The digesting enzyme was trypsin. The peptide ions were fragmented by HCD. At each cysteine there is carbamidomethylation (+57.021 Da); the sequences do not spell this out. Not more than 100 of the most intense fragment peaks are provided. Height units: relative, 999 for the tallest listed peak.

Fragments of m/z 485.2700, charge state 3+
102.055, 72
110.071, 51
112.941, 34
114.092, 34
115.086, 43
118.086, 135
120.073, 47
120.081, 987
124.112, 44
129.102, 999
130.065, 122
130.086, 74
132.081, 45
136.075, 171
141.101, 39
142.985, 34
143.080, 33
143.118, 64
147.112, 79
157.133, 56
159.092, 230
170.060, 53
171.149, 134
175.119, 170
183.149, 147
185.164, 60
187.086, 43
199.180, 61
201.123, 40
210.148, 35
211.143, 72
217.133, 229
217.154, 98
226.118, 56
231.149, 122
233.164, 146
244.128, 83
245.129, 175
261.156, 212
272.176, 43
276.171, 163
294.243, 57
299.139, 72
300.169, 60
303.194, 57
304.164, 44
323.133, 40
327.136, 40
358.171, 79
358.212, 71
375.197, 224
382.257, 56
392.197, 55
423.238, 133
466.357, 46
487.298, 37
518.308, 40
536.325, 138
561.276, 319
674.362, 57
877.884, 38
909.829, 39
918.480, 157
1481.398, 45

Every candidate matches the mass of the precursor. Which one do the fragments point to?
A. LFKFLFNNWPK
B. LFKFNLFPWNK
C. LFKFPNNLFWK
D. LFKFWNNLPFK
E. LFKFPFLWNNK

Pick E, LFKFPFLWNNK.

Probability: 99%
Fragment annotation:
imm F	120.081
y1-H2O	129.102
y1-NH3	130.086
y1	147.112
imm W	159.092
a2	233.164
y2-NH3	244.128
b2	261.156
y3-NH3	358.171
PFL internal	358.212
y3	375.197
FPF internal	392.197
FKF internal	423.238
b4-H2O	518.308
b4	536.325
y4	561.276
y5	674.362
y7	918.480